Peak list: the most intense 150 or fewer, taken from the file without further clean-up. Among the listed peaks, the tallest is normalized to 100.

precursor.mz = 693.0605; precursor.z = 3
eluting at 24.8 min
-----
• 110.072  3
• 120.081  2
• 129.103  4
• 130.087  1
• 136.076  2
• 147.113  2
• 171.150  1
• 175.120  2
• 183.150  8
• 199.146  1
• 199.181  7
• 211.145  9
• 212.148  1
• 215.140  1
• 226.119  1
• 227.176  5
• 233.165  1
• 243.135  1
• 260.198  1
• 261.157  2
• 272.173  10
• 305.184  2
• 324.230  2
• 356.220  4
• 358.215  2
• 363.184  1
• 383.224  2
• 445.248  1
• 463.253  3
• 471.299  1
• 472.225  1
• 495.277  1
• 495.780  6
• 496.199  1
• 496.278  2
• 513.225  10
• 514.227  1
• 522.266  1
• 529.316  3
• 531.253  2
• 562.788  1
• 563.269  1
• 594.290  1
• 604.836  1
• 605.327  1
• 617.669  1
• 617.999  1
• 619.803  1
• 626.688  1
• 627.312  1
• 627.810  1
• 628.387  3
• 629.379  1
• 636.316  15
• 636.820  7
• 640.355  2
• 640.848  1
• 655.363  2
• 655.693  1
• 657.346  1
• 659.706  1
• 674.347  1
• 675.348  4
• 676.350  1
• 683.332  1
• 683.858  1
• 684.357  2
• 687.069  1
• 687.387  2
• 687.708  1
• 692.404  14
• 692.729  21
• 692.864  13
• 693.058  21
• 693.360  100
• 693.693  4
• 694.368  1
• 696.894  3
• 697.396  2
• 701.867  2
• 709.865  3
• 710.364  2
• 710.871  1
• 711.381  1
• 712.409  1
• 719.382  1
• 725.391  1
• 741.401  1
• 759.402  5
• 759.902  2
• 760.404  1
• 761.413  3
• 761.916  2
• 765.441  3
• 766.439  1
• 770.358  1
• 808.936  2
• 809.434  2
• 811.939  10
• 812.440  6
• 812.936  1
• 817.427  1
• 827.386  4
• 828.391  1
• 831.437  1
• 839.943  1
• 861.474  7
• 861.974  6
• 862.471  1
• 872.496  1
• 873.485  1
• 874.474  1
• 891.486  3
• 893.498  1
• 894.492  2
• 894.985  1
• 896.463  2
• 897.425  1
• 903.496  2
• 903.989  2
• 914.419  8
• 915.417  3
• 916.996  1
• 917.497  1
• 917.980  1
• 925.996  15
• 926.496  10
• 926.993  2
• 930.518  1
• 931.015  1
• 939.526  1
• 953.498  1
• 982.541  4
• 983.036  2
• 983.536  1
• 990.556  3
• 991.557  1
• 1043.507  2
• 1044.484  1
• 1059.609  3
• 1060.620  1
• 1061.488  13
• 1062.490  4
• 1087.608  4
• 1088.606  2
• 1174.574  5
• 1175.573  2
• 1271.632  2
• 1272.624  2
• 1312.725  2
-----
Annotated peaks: no assignments
Match: no reliable match
Observed mass: 2076.160 Da

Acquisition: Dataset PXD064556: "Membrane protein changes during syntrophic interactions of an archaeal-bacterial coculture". Species listed for the study: Nitratidesulfovibrio vulgaris str. Hildenborough and Methanococcus maripaludis S2. Sample conditions: material: whole cells; medium: CCMA medium, anaerobic, 37 °C; time: stationary phase. Proteins were cut into peptides with trypsin. How were the spectra acquired? On Orbitrap Exploris 480, using HCD.